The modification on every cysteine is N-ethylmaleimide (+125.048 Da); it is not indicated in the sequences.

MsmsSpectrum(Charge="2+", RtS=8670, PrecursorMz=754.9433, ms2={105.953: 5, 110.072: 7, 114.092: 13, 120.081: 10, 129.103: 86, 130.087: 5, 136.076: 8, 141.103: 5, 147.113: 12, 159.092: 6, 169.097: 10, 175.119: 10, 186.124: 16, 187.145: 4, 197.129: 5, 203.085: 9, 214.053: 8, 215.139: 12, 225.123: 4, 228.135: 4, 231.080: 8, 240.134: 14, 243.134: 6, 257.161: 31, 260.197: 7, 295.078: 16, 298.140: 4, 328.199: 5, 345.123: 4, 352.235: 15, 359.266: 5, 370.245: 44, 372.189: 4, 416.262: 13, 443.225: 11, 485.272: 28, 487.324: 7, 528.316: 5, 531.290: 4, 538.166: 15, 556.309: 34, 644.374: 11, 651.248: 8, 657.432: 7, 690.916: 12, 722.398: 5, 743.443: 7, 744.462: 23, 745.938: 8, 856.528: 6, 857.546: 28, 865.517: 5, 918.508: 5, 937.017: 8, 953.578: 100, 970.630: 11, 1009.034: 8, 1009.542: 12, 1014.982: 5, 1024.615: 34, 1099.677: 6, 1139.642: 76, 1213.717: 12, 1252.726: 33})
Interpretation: AGKIDAPLVLDQLR (confidence 99%)
Modifications: none | Molecular formula: C67H117N19O20 | Mass error: -0.1 ppm | Bonds covered: 11 of 13 | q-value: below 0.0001 | Order taken from the database: A1-G2, Q12-L13
What each peak is:
141.103 int(AP-CO)
169.097 int(AP)
175.119 y1
186.124 int(GK)
240.134 b3-NH3
257.161 b3
352.235 b4-H2O
370.245 b4
416.262 y3
485.272 b5
528.316 a6
531.290 y4
556.309 b6
644.374 y5
690.916 y12^2
743.443 y6
745.938 precursor-H2O^2
856.528 y7
865.517 b9
953.578 y8
1024.615 y9
1139.642 y10
1252.726 y11
Likely co-fragmented peptide: M(+15.99)M(+15.99)NEIISGIQVIK [z=2] - y1 147.113, y2 260.197, b2 295.078, y3 359.266, y4 487.324, b4 538.166, b5 651.248, y6 657.432, y7 744.462, y8 857.546, y9 970.630, y10 1099.677, y11 1213.717

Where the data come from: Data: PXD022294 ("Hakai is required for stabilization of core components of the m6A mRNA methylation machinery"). Sampled organism(s): Drosophila melanogaster. Sample conditions: strain: S2R+; material: cells; genotype: control knockdown (lacZ dsRNA). Protease used: trypsin. These are HCD spectra acquired on Q Exactive Plus.